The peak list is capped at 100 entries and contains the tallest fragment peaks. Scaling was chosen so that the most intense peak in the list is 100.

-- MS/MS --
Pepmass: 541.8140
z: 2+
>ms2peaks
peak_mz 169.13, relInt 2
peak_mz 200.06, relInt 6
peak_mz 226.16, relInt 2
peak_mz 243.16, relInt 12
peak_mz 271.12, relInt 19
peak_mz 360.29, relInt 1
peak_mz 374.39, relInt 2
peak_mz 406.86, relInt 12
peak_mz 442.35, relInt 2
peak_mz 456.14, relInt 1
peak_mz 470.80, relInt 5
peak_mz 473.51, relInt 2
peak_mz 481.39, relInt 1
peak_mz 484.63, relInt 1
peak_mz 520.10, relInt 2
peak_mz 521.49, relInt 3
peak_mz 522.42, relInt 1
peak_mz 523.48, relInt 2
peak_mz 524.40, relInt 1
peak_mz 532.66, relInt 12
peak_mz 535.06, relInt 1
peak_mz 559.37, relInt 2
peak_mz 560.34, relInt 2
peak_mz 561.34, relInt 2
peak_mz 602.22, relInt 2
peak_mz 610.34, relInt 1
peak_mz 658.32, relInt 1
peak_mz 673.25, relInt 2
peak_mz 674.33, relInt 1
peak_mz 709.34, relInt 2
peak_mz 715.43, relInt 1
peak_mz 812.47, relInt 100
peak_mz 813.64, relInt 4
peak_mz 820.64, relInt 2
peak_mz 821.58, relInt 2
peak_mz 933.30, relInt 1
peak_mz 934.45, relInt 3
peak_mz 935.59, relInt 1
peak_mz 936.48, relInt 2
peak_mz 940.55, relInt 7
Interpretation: AAGAPIEVNIK
Certainty: 99%
PTMs: none
Mass error: +0.3 ppm
Bond coverage: 6 of 10
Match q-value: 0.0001
Observed mass: 1081.613 Da
Ion assignments: 200.06 -> b3, 243.16 -> a4 or y2-NH3, 271.12 -> b4, 406.86 -> y7++, 442.35 -> y8++, 470.80 -> y9++, 532.66 -> precursor-H2O++, 610.34 -> b7, 709.34 -> b8, 812.47 -> y7, 813.64 -> y7 13C, 936.48 -> b10, 940.55 -> y9

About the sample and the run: The study's record names Bathymodiolus thermophilus and Bathymodiolus azoricus. Experimental condition: material: gill tissue. Digestion protease: trypsin. Fragment m/z values are accurate only to about 0.5.